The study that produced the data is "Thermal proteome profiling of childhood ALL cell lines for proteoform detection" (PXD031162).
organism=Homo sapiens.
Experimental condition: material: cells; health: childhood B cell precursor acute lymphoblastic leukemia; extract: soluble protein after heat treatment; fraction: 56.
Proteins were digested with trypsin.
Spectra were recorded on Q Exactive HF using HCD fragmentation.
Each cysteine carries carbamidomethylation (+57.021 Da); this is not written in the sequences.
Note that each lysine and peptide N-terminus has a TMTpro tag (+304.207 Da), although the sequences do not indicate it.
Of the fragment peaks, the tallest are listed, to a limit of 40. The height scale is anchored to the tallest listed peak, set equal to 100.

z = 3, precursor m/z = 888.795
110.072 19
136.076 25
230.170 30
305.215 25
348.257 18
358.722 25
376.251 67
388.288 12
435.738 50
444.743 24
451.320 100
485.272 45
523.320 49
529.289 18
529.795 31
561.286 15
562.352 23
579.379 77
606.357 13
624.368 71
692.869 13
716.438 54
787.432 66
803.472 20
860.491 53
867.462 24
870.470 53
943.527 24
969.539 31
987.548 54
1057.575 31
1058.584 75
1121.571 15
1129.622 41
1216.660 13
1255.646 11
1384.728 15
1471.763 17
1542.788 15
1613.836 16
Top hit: AFTYTVAASGGGGVNM[+15.9949]GSHQK
Certainty: 0.99
Molecular formula: C103[13C]14H184N28[15N]4O36S; Calculated monoisotopic mass: 2663.3623 Da; Bonds covered: 14 of 20; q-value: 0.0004; Source protein: Gamma-adducin (ADD3, Q9UEY8); Precursor neutral mass: 2663.363 Da; Order taken from the database: T5-V6, G10-V14, N15-M16
Identified fragments: {"451.320": "y1", "579.379": "y2", "1058.584": "b7", "624.368": "b3", "376.251": "b1", "787.432": "b4", "716.438": "y3", "987.548": "b6", "870.470": "b5-H2O", "860.491": "y5", "523.320": "b2", "1129.622": "b8", "969.539": "b6-H2O", "1057.575": "y7-CH4SO", "136.076": "imm(Y)", "358.722": "y3^2", "305.215": "tag ion", "867.462": "parent-CH4SO^3", "943.527": "y6-CH4SO", "562.352": "y2-NH3", "803.472": "y4", "110.072": "imm(H)", "529.289": "y7-CH4SO^2", "348.257": "a1", "1471.763": "y13-CH4SO", "1613.836": "y15-CH4SO", "1384.728": "y12-CH4SO", "1542.788": "y14-CH4SO", "561.286": "y7^2", "1121.571": "y7", "1216.660": "b9", "606.357": "b3-H2O"}